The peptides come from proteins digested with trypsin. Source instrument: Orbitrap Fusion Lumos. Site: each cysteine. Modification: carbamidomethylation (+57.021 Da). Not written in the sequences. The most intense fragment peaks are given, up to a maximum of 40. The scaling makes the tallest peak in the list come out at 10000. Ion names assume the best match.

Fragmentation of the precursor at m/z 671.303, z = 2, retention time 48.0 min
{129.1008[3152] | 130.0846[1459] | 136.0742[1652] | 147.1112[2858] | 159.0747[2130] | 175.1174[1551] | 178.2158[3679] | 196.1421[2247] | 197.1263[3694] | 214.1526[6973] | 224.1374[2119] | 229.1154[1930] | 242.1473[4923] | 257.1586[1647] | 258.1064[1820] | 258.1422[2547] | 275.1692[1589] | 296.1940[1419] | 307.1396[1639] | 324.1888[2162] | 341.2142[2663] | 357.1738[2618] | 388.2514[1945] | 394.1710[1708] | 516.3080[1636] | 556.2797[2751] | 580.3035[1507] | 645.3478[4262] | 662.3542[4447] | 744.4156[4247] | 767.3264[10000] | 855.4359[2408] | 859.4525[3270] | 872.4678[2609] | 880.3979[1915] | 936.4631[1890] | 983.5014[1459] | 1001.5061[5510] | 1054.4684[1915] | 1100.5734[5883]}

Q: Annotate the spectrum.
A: y1 = 147.1112, y2 = 307.1396, y3 = 394.1710, y6 = 767.3264, y9 = 1054.4684, b2 = 159.0747, y1-H2O = 129.1008, y1-NH3 = 130.0846

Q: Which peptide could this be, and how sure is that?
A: TGESSLPFESCK [very high]
Another precursor seems to contribute: QLVEQVEQIQK (2+), giving b2 = 242.1473, y2 = 275.1692, b3 = 341.2142, y3 = 388.2514, y4 = 516.3080, y5 = 645.3478, y6 = 744.4156, y7 = 872.4678